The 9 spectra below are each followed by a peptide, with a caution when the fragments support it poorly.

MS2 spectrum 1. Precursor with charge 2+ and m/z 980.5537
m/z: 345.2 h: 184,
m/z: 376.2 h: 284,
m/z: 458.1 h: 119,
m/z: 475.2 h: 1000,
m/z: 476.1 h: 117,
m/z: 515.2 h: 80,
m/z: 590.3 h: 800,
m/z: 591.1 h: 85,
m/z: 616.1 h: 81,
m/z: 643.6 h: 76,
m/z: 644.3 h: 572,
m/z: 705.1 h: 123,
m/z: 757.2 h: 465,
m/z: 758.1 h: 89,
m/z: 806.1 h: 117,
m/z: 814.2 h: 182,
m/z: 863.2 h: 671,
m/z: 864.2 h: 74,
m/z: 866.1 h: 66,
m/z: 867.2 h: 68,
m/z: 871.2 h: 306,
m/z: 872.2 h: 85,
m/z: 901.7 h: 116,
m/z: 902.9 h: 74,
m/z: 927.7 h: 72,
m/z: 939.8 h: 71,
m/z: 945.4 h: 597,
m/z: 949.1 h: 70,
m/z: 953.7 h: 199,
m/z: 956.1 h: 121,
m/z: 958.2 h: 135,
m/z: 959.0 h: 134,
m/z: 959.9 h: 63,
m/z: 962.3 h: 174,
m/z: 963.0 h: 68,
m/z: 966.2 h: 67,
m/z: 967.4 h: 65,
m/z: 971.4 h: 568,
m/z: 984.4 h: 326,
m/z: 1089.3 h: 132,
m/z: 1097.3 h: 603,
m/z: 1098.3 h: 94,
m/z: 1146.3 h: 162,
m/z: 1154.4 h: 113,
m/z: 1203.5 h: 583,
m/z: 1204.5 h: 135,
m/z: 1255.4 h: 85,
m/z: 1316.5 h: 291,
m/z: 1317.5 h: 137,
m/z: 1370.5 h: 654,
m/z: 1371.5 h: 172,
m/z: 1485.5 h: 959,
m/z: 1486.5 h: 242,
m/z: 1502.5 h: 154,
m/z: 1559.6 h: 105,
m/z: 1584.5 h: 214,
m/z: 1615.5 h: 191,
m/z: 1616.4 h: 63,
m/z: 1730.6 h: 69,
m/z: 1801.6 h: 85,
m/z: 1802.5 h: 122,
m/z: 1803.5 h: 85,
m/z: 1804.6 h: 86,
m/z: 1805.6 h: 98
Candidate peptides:
1) [TMT6plex]-DLGEIGGIIGTN[Deamidated]DVK[TMT6plex] [confident, 99%]
Elemental formula: C80[13C]8H148N18[15N]2O29
Monoisotopic mass: 1959.0930 Da
Intensity explained: 81%
Cleavages seen: 14 of 14
Explained peaks:
ion	m/z
b1+	345.2
y1+	376.2
b2+	458.1
y2+	475.2
y2+ iso1	476.1
b3+	515.2
y3+	590.3
y3+ iso1	591.1
a4+	616.1
b4+	644.3
y4+	705.1
b5+	757.2
b5+ iso1	758.1
y5+	806.1
b6+	814.2
y6+	863.2
y6+ iso1	864.2
b7+	871.2
b7+ iso1	872.2
y7-H2O+	958.2
b8-H2O+	966.2
p-H2O++	971.4
b8+	984.4
y8+	1089.3
b9+	1097.3
b9+ iso1	1098.3
y9+	1146.3
b10+	1154.4
y10+	1203.5
y10+ iso1	1204.5
b11+	1255.4
y11+	1316.5
y11+ iso1	1317.5
b12+	1370.5
b12+ iso1	1371.5
b13+	1485.5
b13+ iso1	1486.5
y13+	1502.5
b14+	1584.5
y14+	1615.5
y14+ iso1	1616.4

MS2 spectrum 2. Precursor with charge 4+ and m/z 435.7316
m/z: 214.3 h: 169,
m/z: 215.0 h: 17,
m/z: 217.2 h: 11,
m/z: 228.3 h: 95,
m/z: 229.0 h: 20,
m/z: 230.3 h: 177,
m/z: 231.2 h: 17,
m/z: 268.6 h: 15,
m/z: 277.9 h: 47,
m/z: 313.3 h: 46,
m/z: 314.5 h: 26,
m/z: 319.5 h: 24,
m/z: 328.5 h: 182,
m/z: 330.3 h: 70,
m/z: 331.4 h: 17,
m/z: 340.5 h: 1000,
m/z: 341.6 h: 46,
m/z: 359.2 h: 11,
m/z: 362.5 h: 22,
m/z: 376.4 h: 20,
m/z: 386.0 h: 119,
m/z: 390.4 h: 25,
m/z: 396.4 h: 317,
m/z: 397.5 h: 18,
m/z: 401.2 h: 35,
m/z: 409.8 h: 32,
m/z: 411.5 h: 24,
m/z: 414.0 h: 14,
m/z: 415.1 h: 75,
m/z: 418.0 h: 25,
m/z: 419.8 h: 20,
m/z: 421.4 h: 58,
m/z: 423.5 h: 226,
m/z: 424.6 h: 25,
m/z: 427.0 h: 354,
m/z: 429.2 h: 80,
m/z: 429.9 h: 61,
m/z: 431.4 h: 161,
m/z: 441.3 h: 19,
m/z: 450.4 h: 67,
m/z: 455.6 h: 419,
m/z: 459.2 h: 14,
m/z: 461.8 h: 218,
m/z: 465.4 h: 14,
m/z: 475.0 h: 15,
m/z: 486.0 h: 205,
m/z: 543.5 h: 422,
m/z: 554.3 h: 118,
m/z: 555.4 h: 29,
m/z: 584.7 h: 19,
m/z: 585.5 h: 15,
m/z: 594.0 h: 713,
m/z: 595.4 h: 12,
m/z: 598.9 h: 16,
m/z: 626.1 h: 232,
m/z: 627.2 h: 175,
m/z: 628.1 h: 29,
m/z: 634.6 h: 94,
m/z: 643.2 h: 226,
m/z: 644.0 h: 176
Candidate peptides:
1) K[TMT6plex]PVTDAENC[Carbamidomethyl]HLAR [likely, 65%]
Explained peaks:
ion	m/z
b2++ or y2-H2O+	228.3
a1+	330.3
y6++ or b5++	386.0
y10+++	396.4
b6++	421.4
p-H2O++++	431.4
y7++	450.4
y12+++	461.8
b7++ or y8++	486.0
y9++	543.5
b3+	554.3
b3+ iso1	555.4
y10++	594.0
y11++	643.2

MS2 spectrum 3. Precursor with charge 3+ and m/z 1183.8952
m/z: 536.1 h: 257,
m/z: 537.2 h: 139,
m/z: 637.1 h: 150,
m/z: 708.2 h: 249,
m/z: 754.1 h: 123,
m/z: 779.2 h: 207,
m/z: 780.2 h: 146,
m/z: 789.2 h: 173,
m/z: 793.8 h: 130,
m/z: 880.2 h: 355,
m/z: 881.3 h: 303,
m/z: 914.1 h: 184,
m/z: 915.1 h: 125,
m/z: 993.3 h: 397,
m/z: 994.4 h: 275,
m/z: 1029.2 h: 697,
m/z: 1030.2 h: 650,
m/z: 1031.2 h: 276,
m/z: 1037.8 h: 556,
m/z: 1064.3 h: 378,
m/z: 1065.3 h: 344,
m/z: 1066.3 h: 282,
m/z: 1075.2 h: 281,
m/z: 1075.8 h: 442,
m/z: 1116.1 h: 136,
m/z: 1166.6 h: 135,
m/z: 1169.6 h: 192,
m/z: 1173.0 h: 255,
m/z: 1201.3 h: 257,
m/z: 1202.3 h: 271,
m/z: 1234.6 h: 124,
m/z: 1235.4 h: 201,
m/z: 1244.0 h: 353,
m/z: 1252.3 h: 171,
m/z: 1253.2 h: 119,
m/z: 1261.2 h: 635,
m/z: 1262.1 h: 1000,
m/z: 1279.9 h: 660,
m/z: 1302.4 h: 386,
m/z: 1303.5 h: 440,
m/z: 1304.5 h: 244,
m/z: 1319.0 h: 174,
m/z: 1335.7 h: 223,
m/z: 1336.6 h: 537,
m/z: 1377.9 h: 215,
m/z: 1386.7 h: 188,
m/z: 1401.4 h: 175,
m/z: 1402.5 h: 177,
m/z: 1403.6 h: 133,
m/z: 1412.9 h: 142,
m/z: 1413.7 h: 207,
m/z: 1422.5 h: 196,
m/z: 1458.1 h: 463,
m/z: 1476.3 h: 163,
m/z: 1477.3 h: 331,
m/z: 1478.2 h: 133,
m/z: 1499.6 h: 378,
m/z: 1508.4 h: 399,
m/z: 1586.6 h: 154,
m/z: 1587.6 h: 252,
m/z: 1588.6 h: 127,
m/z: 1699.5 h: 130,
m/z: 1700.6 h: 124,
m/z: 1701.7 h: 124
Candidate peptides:
1) [TMT6plex]-METYC[Carbamidomethyl]N[Deamidated]SGSTDTSSVINAVTHALTAATPYTR [probable, 95%]
Elemental formula: C146[13C]4H238N39[15N]O55S2
Monoisotopic mass: 3548.6602 Da
Intensity explained: 38%
Cleavages seen: 16 of 30
Source protein: D-beta-hydroxybutyrate dehydrogenase, mitochondrial (Bdh1, Q80XN0)
Explained peaks:
ion	m/z
y4+	536.1
y5+	637.1
y6+	708.2
b4+	754.1
y7+	779.2
b12++	789.2
y15++	793.8
y8+	880.2
b5+	914.1
b5+ iso1	915.1
y9+	993.3
y9+ iso1	994.4
b6+	1029.2
y20++	1037.8
y10+	1064.3
b7+	1116.1
b21++	1244.0
y25++	1261.2
y12+	1302.4
y26++	1319.0
b23++	1335.7
y13+	1401.4
y13+ iso1	1402.5
b11+	1476.3
y15+	1586.6

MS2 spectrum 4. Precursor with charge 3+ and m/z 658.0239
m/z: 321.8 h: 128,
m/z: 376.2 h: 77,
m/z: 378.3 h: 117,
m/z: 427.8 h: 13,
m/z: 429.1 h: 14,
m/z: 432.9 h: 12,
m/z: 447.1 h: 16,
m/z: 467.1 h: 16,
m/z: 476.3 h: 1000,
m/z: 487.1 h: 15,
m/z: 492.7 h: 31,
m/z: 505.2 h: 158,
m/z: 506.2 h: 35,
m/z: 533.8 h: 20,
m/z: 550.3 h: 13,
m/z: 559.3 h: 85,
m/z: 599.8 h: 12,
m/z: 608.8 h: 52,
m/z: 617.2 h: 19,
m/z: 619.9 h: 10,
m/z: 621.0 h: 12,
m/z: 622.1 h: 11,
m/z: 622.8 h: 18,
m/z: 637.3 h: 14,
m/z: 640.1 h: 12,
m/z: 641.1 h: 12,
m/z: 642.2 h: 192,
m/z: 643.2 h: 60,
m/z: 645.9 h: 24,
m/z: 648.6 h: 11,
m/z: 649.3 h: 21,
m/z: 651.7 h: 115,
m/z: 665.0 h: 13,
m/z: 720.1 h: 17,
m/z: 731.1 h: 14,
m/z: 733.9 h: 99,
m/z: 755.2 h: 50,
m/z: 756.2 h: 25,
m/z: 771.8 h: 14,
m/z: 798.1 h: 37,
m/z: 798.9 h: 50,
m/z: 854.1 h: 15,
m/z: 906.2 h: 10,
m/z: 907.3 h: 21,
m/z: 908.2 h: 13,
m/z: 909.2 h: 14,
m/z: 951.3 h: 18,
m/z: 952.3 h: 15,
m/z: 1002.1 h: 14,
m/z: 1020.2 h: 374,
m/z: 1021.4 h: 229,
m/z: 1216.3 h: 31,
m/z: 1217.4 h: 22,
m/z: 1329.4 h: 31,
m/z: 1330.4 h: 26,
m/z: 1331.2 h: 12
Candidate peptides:
1) [TMT6plex]-AQSTGGSSDPVLHEK[TMT6plex] as its M+1 isotope [confident, 99%]
Elemental formula: C78[13C]8H141N21[15N]2O29
Monoisotopic mass: 1970.0475 Da
Intensity explained: 78%
Cleavages seen: 8 of 14
Source protein: Golgin subfamily A member 3 (Golga3, P55937)
Explained peaks:
ion	m/z
y3++	321.8
y1+	376.2
y4++	378.3
y6++	476.3
y2+	505.2
y2+ iso1	506.2
y7++	533.8
b10++	559.3
b11++	608.8
y3+	642.2
y3+ iso1	643.2
y10++	649.3
p-H2O+++	651.7
b13++	733.9
y4+	755.2
y4+ iso1	756.2
b14++	798.1
b9+	1020.2
b11+	1216.3
b11+ iso1	1217.4
b12+	1329.4
b12+ iso1	1330.4

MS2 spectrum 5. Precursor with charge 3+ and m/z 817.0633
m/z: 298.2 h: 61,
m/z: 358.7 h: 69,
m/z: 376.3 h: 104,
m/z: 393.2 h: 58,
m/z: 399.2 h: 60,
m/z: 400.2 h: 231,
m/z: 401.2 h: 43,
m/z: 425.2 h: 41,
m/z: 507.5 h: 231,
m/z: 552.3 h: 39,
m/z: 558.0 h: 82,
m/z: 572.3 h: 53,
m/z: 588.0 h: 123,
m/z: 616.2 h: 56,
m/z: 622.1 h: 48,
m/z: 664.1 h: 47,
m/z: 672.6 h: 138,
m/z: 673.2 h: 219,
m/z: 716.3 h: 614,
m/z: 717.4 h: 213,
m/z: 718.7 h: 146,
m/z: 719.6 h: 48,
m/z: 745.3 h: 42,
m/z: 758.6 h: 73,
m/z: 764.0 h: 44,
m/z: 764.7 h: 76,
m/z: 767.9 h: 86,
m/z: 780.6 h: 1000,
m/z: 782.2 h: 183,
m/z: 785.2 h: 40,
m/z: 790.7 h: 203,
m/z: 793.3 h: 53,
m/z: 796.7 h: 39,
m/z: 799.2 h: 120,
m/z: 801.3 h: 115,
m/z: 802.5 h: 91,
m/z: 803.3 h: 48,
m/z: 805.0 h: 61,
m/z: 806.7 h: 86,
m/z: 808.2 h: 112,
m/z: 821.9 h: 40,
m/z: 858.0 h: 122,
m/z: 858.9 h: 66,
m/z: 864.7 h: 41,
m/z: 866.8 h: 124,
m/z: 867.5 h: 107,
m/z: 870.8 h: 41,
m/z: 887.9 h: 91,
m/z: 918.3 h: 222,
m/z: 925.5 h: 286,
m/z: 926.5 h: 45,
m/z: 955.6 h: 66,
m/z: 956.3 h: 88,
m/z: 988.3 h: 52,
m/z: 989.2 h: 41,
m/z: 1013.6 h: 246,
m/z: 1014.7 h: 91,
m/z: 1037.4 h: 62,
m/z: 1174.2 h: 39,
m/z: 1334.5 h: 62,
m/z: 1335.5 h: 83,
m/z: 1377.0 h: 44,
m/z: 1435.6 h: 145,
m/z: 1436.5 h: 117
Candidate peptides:
1) [TMT6plex]-ENGETEVDAC[Carbamidomethyl]TPAEPGWK[TMT6plex] as its M+1 isotope [probable, 90%]
Elemental formula: C99[13C]8H164N24[15N]2O37S
Monoisotopic mass: 2447.1680 Da
Intensity explained: 50%
Cleavages seen: 7 of 17
Source protein: Zinc finger C3HC-type protein 1 (Zc3hc1, Q80YV2)
Explained peaks:
ion	m/z
y4++	358.7
y1+	376.3
y7++	507.5
y8++	558.0
b9++	588.0
y10++	673.2
y4+	716.3
y4+ iso1	717.4
b11++	718.7
y12++	780.6
b13-H2O++	793.3
b14-H2O++	858.0
b14++	866.8
y7+	1013.6
y7+ iso1	1014.7
b10+	1334.5
b11+	1435.6
b11+ iso1	1436.5

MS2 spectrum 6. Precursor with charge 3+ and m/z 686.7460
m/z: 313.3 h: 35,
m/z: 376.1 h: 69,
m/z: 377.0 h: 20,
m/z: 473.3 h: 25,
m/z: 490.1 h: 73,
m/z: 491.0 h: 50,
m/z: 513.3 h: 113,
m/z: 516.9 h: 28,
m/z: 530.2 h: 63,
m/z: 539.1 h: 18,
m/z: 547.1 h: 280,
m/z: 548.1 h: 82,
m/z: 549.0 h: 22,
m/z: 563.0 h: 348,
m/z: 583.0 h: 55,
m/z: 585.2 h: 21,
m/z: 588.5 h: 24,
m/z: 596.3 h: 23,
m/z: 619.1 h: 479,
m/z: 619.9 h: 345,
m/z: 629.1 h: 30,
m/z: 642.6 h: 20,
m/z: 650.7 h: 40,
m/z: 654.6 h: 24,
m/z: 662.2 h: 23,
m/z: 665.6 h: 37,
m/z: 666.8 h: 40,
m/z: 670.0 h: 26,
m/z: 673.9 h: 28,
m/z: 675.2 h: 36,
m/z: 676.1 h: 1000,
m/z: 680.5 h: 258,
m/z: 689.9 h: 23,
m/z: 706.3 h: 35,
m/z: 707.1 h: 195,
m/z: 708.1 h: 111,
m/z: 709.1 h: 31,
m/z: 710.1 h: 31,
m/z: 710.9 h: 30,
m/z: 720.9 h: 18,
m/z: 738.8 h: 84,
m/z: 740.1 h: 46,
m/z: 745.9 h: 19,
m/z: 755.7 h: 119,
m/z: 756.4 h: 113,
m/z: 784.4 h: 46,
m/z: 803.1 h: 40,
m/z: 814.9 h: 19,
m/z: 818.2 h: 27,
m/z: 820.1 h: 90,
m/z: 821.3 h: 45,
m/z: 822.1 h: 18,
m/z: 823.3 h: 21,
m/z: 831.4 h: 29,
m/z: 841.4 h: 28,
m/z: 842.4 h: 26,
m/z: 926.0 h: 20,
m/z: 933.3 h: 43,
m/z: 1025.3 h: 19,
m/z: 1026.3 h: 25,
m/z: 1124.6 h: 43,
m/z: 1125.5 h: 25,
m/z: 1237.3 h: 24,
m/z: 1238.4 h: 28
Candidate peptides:
1) [TMT6plex]-TLASPNIVVILC[Carbamidomethyl]GNK[TMT6plex] as its M+1 isotope [confident, 99%]
Elemental formula: C86[13C]8H163N21[15N]2O25S
Monoisotopic mass: 2056.2120 Da
Intensity explained: 67%
Cleavages seen: 7 of 14
Source protein: Ras-related protein Rab-4B (Rab4b, Q91ZR1)
Explained peaks:
ion	m/z
y1+	376.1
y1+ iso1	377.0
y2+	490.1
b8++	513.3
y3+	547.1
y3+ iso1	548.1
b9++	563.0
b10++	619.1
b11++	676.1
p-H2O+++	680.5
y4+	707.1
y4+ iso1	708.1
b12++	755.7
b13++	784.4
y5+	820.1
y5+ iso1	821.3
b14++	841.4
y6+	933.3
b9+	1124.6
b9+ iso1	1125.5

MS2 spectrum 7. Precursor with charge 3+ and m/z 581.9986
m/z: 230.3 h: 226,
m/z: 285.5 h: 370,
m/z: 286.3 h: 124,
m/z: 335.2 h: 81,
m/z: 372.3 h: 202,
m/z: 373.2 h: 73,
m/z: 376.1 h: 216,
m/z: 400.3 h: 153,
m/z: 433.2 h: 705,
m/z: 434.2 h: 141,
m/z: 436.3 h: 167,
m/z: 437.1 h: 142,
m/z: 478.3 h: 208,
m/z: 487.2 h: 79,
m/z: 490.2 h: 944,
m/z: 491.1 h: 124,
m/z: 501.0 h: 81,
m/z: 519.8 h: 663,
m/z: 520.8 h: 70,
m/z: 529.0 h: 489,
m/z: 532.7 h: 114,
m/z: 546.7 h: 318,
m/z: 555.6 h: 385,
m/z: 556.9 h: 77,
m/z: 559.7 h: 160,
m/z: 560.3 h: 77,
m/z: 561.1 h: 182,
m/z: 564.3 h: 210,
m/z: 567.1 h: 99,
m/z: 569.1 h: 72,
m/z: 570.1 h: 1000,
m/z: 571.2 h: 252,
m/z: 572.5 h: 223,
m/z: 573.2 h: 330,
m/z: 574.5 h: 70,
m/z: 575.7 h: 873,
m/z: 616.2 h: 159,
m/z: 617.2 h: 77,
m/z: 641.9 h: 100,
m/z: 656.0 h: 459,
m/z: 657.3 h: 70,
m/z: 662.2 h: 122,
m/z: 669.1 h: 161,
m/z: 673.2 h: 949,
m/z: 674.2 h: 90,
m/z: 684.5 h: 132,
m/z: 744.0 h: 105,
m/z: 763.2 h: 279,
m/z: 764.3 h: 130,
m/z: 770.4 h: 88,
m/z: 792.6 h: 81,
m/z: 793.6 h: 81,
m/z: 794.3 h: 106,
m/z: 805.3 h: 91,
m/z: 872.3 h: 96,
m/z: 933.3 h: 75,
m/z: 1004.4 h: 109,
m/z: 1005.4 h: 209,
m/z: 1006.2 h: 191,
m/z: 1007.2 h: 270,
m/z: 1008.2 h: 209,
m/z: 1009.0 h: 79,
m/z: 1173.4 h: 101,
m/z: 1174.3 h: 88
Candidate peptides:
1) [TMT6plex]-SLGEQQTTVHGK[TMT6plex] as its M+1 isotope [confident, 99%]
Elemental formula: C69[13C]8H129N19[15N]2O24
Monoisotopic mass: 1741.9728 Da
Intensity explained: 38%
Cleavages seen: 9 of 11
Source protein: GATOR1 complex protein DEPDC5 (Depdc5, P61460)
Explained peaks:
ion	m/z
y4++	335.2
y1+	376.1
y2+	433.2
y2+ iso1	434.2
y6++	436.3
b6++	437.1
b7-H2O++	478.3
b3+	487.2
y8++	564.3
y3+	570.1
y3+ iso1	571.2
p-H2O+++	575.7
b4+	616.2
b4+ iso1	617.2
b10++	656.0
y10++	657.3
y4+	669.1
b11++	684.5
y5+	770.4
b6+	872.3
b9+	1173.4
b9+ iso1	1174.3

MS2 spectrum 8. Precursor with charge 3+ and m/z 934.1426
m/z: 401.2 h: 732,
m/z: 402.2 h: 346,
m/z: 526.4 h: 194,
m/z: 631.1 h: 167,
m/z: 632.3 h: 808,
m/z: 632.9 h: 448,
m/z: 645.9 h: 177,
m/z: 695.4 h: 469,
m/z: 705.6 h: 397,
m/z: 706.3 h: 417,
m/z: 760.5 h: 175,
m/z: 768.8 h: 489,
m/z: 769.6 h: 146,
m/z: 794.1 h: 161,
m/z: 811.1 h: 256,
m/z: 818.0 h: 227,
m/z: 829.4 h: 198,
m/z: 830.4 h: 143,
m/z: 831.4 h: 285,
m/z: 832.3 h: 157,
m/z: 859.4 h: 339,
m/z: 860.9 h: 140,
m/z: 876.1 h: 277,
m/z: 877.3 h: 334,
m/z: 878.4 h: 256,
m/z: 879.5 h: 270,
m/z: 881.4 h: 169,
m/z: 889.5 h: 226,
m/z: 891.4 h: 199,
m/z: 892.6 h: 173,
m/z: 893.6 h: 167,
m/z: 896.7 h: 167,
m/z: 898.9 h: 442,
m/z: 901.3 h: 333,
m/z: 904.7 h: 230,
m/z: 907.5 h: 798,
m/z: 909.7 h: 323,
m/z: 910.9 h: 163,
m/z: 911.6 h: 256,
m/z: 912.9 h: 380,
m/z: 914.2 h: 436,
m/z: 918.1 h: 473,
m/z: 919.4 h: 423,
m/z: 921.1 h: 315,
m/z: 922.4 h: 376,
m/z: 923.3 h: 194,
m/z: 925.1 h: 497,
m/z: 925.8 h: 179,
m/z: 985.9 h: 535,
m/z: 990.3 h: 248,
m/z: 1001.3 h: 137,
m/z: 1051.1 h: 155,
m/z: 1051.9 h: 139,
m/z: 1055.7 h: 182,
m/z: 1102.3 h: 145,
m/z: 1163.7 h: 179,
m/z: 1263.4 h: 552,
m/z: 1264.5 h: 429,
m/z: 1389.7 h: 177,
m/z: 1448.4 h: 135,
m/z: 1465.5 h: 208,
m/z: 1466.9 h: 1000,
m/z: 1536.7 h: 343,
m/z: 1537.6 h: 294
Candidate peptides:
1) [TMT6plex]-TQC[Carbamidomethyl]IVVTGSDVFPDPC[Carbamidomethyl]PGTYK[TMT6plex] as its M+1 isotope [likely, 80%]
Explained peaks:
ion	m/z
y7++	526.4
y9++	632.3
b10++	645.9
b11++	695.4
y10++	706.3
b12++	768.8
b5+	831.4
b5+ iso1	832.3
y14-H2O++	876.1
y9+	1263.4
y9+ iso1	1264.5
b11+	1389.7
b12+	1536.7
b12+ iso1	1537.6

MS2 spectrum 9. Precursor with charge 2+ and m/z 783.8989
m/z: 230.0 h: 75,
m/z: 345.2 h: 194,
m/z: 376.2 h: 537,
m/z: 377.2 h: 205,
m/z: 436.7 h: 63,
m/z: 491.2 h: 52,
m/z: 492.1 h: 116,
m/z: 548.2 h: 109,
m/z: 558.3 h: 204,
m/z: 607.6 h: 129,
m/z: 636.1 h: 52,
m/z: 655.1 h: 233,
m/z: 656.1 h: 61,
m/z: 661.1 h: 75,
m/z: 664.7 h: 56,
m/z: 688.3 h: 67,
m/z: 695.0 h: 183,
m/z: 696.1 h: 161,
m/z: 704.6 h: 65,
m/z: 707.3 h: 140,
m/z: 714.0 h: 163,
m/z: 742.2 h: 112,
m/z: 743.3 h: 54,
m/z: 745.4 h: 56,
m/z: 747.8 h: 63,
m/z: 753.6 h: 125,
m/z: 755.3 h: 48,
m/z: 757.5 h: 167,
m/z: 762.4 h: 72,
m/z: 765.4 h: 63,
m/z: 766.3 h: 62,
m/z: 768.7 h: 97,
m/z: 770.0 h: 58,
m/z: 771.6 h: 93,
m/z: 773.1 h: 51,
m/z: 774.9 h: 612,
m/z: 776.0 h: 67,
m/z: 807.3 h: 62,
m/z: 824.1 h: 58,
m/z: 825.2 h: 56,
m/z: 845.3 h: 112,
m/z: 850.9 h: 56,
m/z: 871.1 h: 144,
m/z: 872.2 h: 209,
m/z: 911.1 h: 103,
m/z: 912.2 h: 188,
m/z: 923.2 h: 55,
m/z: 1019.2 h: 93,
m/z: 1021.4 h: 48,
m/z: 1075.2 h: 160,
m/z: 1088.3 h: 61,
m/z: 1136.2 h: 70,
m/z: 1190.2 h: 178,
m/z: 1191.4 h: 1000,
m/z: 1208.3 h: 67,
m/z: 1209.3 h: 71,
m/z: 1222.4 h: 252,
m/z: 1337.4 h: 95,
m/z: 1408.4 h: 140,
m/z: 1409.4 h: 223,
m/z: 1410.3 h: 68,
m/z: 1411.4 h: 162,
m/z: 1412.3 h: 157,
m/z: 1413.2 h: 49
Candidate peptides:
1) [TMT6plex]-DFYSEFGDK[TMT6plex] as its M+1 isotope [confident, 99%]
Elemental formula: C67[13C]8H106N12[15N]2O22
Monoisotopic mass: 1564.7815 Da
Intensity explained: 26%
Cleavages seen: 8 of 8
Source protein: Nischarin (Nisch, Q80TM9)
Explained peaks:
ion	m/z
b1+	345.2
y1+	376.2
y2+	491.2
b2+	492.1
y3+	548.2
b3+	655.1
b3+ iso1	656.1
y4+	695.0
b4+	742.2
b4+ iso1	743.3
y5+	824.1
b5+	871.1
y6+	911.1
b7+	1075.2
b8+	1190.2

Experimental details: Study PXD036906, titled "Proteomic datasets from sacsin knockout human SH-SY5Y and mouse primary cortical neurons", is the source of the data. Sample from Mus musculus. Proteins were cut into peptides with trypsin. These are CID spectra. Fragment m/z values are accurate only to about 0.5.